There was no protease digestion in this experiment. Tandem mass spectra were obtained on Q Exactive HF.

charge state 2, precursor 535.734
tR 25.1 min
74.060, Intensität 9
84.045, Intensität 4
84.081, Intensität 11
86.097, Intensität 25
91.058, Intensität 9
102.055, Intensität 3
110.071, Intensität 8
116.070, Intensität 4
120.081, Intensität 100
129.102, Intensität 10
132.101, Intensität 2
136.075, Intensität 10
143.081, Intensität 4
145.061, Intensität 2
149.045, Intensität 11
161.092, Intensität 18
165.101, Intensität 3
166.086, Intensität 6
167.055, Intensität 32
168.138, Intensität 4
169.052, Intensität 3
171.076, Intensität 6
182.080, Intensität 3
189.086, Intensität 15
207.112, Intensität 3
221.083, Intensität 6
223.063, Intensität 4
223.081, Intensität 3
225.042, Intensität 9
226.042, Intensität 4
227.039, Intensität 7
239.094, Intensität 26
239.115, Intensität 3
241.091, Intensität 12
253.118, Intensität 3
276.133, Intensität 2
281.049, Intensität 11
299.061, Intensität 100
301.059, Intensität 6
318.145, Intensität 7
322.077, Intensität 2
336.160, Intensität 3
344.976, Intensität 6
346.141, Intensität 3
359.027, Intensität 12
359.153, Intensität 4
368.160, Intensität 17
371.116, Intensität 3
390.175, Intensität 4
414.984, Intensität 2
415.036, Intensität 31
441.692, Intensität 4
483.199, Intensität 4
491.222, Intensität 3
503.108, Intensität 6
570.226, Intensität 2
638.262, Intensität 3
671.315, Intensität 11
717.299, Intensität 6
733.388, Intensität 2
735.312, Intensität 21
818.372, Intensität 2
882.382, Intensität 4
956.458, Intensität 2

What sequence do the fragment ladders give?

The precursor ion at m/z 535.734 carries charge 2+, so its neutral mass is 1069.453 Da.

Here is the y series, read from the C-terminus and starting from water plus a proton (19.018):
y1 166.086: +147.068 = F
y2 253.118: +87.032 = S
y3 390.175: +137.057 = H
y4 491.222: +101.047 = T
y5 638.262: +147.040 = M(+15.99)
y6 735.312: +97.050 = P
y7 882.382: +147.070 = F
Intact peptide (MH+) less the final y ion: 188.08 = a mass that would fit G + M, or S + T

From a start of one proton (1.007), the b ions read from the N-terminal end:
b2 189.086: +188.079 = a mass that would fit G + M, or S + T
b3 336.160: +147.074 = F

Putting the steps together: (188.079 Da)FPM(ox)THSF. This is not a full sequence.

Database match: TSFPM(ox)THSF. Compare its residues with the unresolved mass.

Gap 188.079 -> TS (188.080)
Its calculated mass is 1069.454 Da, and the precursor gives 1069.453.

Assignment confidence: near certain
Annotated peaks: 74.060 = a(1) | 110.071 = imm. H | 120.081 = imm. F | 161.092 = a(2) | 166.086 = y(1) | 171.076 = b(2)-18 | 189.086 = b(2) | 253.118 = y(2) | 318.145 = b(3)-18 | 336.160 = b(3) | 346.141 = int PM(ox)T | 359.153 = y(6)-18^2+ | 368.160 = y(6)^2+ | 390.175 = y(3) | 441.692 = y(7)^2+ | 483.199 = int PM(ox)TH | 491.222 = y(4) | 570.226 = int PM(ox)THS | 638.262 = y(5) | 671.315 = y(6)-64 | 717.299 = y(6)-18 | 735.312 = y(6) | 818.372 = y(7)-64 | 882.382 = y(7)